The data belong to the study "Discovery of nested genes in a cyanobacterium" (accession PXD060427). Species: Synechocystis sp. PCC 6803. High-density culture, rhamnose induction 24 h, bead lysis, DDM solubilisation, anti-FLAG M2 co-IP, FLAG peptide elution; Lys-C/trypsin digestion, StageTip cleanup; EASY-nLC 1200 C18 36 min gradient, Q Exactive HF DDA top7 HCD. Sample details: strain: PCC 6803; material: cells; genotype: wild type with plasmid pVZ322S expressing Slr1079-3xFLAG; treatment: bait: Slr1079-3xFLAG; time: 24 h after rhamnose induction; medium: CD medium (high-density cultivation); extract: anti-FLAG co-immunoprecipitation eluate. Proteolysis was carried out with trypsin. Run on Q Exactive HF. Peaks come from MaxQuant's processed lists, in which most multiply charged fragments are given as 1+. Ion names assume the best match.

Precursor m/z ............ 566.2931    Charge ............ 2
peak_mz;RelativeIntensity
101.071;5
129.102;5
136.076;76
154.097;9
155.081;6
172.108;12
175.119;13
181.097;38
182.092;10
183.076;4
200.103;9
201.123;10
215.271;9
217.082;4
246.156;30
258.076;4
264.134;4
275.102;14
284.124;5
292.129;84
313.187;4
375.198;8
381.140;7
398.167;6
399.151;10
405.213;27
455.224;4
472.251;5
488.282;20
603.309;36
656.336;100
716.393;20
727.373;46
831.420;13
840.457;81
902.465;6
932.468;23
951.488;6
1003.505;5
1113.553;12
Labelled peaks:
| m/z | ion |
|---|---|
| 175.119 | y1 |
| 246.156 | y2 |
| 375.198 | y3 |
| 472.251 | y4 |
| 656.336 | y6 |
| 727.373 | y7 |
| 840.457 | y8 |
| 292.129 | b2 |
| 405.213 | b3 |
| 455.224 | y4-NH3 |
| 951.488 | y9-NH3 |
| 275.102 | b2-NH3 |
| 264.134 | a2 |
| 313.187 | int. QLA |
| 101.071 | imm. Q |
| 136.076 | imm. Y |
First choice: YQLAPSPEAR [high]
Mods: none
Bond coverage: 7 of 9
Measured neutral mass: 1130.572 Da
Order not fixed by the main ion series: Y1-Q2, P5-S6